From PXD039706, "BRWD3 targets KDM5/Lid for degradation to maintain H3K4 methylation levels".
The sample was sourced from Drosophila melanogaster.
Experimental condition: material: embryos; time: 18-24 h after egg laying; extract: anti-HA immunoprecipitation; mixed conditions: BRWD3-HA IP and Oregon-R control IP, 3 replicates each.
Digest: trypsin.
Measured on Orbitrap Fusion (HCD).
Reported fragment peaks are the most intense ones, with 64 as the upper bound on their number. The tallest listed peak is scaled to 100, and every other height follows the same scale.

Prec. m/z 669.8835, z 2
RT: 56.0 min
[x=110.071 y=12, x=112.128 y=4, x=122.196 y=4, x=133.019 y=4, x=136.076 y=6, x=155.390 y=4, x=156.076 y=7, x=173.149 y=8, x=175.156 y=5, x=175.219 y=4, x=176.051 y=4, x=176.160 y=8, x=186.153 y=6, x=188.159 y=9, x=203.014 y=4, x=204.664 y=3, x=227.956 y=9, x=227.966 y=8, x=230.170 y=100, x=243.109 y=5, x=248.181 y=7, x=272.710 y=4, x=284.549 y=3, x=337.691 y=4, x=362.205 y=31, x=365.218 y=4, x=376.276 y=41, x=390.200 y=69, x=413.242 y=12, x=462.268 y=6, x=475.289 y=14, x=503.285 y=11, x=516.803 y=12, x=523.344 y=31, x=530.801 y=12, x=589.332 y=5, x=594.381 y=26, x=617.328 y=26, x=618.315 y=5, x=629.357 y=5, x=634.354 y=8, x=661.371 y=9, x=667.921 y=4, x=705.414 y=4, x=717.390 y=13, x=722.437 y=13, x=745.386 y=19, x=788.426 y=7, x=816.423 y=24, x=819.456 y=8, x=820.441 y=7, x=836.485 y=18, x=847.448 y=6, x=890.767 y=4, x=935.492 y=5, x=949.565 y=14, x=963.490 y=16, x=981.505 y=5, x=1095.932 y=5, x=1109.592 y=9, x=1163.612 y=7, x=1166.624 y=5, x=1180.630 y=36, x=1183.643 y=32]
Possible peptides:
#1 (tmt)-C(cam)INQAFK(tmt) | firm
Formula: C54[13C]8H101N13[15N]2O15S
Precursor mass error: -0.5 ppm
Matched intensity: 62%
Bonds covered: 6 of 6
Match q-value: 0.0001
Measured neutral mass: 1337.752 Da
Identified fragments:
[x=110.071 y=12 unassigned, x=112.128 y=4 unassigned, x=122.196 y=4 unassigned, x=133.019 y=4 unassigned, x=136.076 y=6 unassigned, x=155.390 y=4 unassigned, x=156.076 y=7 unassigned, x=173.149 y=8 unassigned, x=175.156 y=5 unassigned, x=175.219 y=4 unassigned, x=176.051 y=4 unassigned, x=176.160 y=8 unassigned, x=186.153 y=6 unassigned, x=188.159 y=9 unassigned, x=203.014 y=4 unassigned, x=204.664 y=3 unassigned, x=227.956 y=9 unassigned, x=227.966 y=8 unassigned, x=230.170 y=100 whole tag, x=243.109 y=5 int NQ, x=248.181 y=7 unassigned, x=272.710 y=4 unassigned, x=284.549 y=3 unassigned, x=337.691 y=4 unassigned, x=362.205 y=31 a1, x=365.218 y=4 unassigned, x=376.276 y=41 y1, x=390.200 y=69 b1, x=413.242 y=12 unassigned, x=462.268 y=6 unassigned, x=475.289 y=14 y6++, x=503.285 y=11 b2, x=516.803 y=12 unassigned, x=523.344 y=31 y2, x=530.801 y=12 unassigned, x=589.332 y=5 a3, x=594.381 y=26 y3, x=617.328 y=26 b3, x=618.315 y=5 unassigned, x=629.357 y=5 unassigned, x=634.354 y=8 unassigned, x=661.371 y=9 precursor-NH3++, x=667.921 y=4 unassigned, x=705.414 y=4 y4-NH3, x=717.390 y=13 a4, x=722.437 y=13 y4, x=745.386 y=19 b4, x=788.426 y=7 a5, x=816.423 y=24 b5, x=819.456 y=8 y5-NH3, x=820.441 y=7 unassigned, x=836.485 y=18 y5, x=847.448 y=6 unassigned, x=890.767 y=4 unassigned, x=935.492 y=5 a6, x=949.565 y=14 y6, x=963.490 y=16 b6, x=981.505 y=5 unassigned, x=1095.932 y=5 unassigned, x=1109.592 y=9 unassigned, x=1163.612 y=7 unassigned, x=1166.624 y=5 unassigned, x=1180.630 y=36 unassigned, x=1183.643 y=32 unassigned]